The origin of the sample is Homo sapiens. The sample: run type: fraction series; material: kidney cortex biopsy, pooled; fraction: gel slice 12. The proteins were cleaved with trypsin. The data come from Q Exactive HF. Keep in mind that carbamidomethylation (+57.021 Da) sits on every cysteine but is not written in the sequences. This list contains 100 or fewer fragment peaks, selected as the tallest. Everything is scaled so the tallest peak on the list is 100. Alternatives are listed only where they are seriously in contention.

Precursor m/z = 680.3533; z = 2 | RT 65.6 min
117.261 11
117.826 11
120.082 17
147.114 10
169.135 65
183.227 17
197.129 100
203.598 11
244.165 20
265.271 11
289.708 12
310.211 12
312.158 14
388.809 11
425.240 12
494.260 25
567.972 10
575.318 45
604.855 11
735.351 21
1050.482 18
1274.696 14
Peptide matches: {"(+26)-LGLDSLCPFSPK": "strong, 90%"}
Mods: an acetaldehyde adduct on the N-terminus
Calculated mass: 1358.6904 Da
Explained intensity: 72%
Cleavages seen: 7 of 11
Protein: Formimidoyltransferase-cyclodeaminase (FTCD, O95954)
Protein positions: 307-318
Taxon: Homo sapiens
Precursor neutral mass: 1358.692 Da
Residues the ladder does not order: L1-G2, S5-L6, P8-S10
Explained peaks: 120.082 -> imm. F; 147.114 -> y1; 169.135 -> a2; 197.129 -> b2; 244.165 -> y2; 310.211 -> b3; 425.240 -> b4; 494.260 -> b5-H2O; 575.318 -> y5; 735.351 -> y6; 1050.482 -> y9